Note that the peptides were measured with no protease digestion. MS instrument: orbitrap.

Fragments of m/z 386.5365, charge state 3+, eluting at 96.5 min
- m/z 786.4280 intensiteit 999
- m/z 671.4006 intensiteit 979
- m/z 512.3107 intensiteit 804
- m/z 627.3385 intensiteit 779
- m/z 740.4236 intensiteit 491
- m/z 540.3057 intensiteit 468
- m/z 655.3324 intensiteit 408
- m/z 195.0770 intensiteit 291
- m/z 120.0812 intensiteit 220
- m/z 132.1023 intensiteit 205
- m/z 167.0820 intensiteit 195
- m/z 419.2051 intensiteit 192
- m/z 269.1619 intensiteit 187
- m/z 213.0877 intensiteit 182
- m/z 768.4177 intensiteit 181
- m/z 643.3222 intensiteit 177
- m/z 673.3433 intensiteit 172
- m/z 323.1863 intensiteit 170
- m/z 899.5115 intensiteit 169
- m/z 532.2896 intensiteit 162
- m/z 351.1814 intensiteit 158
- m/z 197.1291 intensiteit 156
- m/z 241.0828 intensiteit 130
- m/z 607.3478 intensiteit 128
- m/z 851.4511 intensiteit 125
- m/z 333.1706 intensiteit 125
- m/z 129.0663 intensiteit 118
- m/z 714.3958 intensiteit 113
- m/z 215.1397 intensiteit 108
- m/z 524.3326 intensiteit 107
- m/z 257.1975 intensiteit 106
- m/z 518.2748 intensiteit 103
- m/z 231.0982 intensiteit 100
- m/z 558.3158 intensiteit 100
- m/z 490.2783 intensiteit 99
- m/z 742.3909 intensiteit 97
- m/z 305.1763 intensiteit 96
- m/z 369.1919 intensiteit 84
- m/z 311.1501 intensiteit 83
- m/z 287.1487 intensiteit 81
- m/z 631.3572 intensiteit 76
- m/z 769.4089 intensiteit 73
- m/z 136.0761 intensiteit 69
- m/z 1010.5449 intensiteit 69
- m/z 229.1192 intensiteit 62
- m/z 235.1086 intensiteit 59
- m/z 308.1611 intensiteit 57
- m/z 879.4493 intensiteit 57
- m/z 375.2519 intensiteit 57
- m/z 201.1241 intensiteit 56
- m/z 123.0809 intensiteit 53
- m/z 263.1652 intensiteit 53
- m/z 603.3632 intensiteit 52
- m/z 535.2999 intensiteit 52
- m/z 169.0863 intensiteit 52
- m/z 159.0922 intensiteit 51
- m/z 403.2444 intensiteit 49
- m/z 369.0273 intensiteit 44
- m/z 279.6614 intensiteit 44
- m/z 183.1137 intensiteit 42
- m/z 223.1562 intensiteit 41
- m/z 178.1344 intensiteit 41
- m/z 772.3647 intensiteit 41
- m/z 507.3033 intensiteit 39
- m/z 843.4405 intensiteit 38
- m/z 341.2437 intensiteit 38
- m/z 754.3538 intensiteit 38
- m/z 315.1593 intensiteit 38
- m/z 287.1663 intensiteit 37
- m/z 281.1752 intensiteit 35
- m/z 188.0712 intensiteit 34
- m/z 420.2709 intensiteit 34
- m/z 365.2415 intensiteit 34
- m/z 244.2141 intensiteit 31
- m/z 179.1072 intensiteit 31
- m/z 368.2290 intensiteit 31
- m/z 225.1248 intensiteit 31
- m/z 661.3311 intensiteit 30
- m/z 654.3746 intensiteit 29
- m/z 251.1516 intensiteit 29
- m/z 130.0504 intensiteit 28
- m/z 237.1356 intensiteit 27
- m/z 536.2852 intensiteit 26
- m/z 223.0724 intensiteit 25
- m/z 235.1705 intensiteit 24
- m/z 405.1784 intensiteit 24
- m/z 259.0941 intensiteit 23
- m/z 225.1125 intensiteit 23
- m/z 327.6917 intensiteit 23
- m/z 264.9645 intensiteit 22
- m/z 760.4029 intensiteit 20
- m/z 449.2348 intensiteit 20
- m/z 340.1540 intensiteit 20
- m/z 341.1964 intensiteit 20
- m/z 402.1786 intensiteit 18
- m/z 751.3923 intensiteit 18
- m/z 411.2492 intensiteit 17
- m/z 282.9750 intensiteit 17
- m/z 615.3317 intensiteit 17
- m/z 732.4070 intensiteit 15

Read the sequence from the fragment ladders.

The precursor is at m/z 386.5365, its charge is 3+, and its neutral mass is 1156.588 Da.

y ladder, read from the C-terminal end, beginning with water plus a proton (19.018):
y1 132.1023: +113.0845 = L/I
y2 269.1619: +137.0596 = H
y3 368.2290: +99.0671 = V
y4 524.3326: +156.1036 = R
y5 671.4006: +147.0680 = F
y6 786.4280: +115.0274 = D
y7 899.5115: +113.0835 = L/I
From the last y ion to the whole peptide (MH+): 258.08 = tentatively E + E

From these steps alone: {258.08}LDFRVHL. I and L are not distinguished.

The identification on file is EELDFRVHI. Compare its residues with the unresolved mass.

258.08: EE, 258.085 by calculation
Whole peptide: calculated 1156.588 Da, measured 1156.588.

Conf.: near certain
Labelled peaks: 132.1023 y1, 269.1619 y2, 368.2290 y3, 524.3326 y4, 671.4006 y5, 786.4280 y6, 899.5115 y7, 259.0941 b2, 251.1516 y2-H2O, 507.3033 y4-NH3, 654.3746 y5-NH3, 327.6917 y5-NH3²⁺, 768.4177 y6-H2O, 769.4089 y6-NH3, 1010.5449 y8-H2O, 241.0828 b2-H2O, 772.3647 b6-H2O, 231.0982 a2, 403.2444 internal FRV, 419.2051 internal DFR, 518.2748 internal DFRV, 532.2896 internal LDFR, 540.3057 internal FRVH, 120.0812 imm F